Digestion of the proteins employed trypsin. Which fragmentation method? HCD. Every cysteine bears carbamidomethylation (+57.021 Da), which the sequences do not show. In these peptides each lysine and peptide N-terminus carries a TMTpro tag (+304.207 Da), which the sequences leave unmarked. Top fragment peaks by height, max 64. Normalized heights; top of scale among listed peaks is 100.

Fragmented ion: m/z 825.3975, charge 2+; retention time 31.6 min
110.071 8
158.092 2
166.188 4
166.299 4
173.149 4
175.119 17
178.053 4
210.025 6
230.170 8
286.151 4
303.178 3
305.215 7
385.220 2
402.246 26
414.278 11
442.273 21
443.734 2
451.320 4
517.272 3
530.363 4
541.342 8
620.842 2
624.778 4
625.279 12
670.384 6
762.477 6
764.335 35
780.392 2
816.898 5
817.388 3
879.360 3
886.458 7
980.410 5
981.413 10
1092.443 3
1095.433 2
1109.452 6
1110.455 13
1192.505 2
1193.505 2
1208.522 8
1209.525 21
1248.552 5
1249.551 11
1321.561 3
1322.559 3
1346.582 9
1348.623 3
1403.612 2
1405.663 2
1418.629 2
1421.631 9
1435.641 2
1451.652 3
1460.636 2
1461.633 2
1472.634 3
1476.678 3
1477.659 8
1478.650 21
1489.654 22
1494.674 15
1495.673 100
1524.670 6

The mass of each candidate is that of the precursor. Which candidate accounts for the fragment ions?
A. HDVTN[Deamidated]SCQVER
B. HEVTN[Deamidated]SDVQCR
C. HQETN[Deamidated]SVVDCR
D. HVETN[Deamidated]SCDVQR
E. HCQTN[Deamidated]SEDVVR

D

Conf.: confident, 99%
Labelled peaks:
ion	m/z
imm. H	110.071
y1-NH3	158.092
y1	175.119
y2-NH3	286.151
y2	303.178
whole tag	305.215
y3-NH3	385.220
y3	402.246
a1	414.278
b1	442.273
b5^2+	443.734
y4	517.272
b2	541.342
b8^2+	624.778
b3	670.384
y6	764.335
y7	879.360
b5	886.458
y8	980.410
y9	1109.452
y10	1208.522
b8	1248.552